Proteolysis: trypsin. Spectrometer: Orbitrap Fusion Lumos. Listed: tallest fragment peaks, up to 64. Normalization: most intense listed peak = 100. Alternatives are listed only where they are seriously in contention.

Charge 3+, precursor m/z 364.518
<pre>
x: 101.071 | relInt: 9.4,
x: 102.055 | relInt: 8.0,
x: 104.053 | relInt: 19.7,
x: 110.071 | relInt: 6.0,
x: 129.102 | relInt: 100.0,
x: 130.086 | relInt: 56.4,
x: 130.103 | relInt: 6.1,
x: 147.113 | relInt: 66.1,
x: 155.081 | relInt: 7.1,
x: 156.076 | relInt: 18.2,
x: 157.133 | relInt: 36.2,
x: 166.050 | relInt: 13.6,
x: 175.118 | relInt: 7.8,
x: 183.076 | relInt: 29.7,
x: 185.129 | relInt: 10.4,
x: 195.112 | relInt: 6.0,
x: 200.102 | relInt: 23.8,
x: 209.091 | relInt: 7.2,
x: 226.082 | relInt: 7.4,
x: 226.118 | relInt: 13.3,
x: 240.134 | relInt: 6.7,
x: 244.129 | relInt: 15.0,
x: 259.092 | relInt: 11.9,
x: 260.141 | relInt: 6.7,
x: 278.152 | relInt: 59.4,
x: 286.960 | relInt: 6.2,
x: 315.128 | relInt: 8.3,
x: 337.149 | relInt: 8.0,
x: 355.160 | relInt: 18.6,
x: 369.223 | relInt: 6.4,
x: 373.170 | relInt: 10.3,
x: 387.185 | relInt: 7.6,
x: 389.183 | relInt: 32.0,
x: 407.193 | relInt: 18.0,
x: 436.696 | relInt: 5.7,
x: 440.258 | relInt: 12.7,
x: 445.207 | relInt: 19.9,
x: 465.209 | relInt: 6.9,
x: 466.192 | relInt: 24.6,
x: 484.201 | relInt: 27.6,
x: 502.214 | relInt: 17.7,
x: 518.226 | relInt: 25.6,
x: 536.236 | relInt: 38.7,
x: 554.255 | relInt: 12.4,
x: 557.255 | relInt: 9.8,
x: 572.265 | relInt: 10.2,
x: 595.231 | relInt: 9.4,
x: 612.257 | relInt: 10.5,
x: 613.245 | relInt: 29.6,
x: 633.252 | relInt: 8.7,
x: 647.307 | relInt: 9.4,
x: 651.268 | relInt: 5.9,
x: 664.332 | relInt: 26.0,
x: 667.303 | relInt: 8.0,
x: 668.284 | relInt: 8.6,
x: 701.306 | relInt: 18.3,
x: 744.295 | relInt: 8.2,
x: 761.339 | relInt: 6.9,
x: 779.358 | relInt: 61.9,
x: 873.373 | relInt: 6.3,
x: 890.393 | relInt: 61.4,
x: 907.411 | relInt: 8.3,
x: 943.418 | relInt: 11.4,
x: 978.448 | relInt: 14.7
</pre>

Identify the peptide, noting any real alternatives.
LAQDKEEMK
Assignment confidence: very strong
Also possible: none in contention

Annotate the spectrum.
* 101.071 = Imm-Q
* 102.055 = Imm-E
* 104.053 = Imm-M
* 129.102 = y1-18
* 130.086 = y1-17
* 147.113 = y1
* 157.133 = a2
* 185.129 = b2
* 200.102 = int AQ
* 244.129 = int DK
* 259.092 = int EE
* 260.141 = y2-18
* 278.152 = y2
* 315.128 = int AQD
* 355.160 = int DKE-18
* 373.170 = int DKE
* 387.185 = int KEE
* 389.183 = y3-18
* 407.193 = y3
* 445.207 = y7-18^2+
* 502.214 = int DKEE
* 518.226 = y4-18
* 536.236 = y4
* 647.307 = y5-17
* 664.332 = y5
* 761.339 = y6-18
* 779.358 = y6
* 890.393 = y7-17
* 907.411 = y7
* 978.448 = y8